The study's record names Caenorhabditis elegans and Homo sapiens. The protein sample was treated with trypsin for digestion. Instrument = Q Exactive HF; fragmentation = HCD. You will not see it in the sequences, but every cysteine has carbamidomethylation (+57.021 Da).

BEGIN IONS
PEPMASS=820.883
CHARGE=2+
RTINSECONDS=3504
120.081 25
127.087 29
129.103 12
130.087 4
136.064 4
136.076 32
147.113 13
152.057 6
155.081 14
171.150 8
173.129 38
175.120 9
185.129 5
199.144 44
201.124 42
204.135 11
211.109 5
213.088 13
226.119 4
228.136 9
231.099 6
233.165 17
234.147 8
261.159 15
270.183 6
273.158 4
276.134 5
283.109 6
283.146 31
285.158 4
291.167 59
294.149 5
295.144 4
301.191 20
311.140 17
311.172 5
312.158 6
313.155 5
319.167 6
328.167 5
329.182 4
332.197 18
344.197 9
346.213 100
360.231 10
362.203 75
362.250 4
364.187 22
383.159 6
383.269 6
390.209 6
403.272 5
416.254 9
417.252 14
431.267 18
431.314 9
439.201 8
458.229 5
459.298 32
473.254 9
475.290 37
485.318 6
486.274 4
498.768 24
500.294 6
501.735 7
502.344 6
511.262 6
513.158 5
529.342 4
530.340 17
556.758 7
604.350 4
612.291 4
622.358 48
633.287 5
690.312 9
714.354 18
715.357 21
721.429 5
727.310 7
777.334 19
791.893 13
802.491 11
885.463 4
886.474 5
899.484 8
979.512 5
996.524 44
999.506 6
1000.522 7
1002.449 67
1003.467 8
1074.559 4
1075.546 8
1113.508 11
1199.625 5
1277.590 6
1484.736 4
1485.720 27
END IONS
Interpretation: TVYFQPQSGGANDEK
Estimated confidence: 0.99
Modifications: none
Intensity explained: 22%
Backbone bonds with an ion: 8 of 14
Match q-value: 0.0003
Taxon: Caenorhabditis elegans
Residues whose order the peaks leave open: T1-V2, P6-Q7, G10-E14
Peak assignments: imm(F) 120.08 | y1-18 129.10 | y1-17 130.09 | imm(Y) 136.08 | y1 147.11 | a2 173.13 | b2 201.12 | b3 364.19 | internal-YFQ 439.20 | y10^2+ 501.74 | b4 511.26 | y11-18^2+ 556.76 | y6 633.29 | y7 690.31 | y8 777.33 | y10 1002.45 | y12 1277.59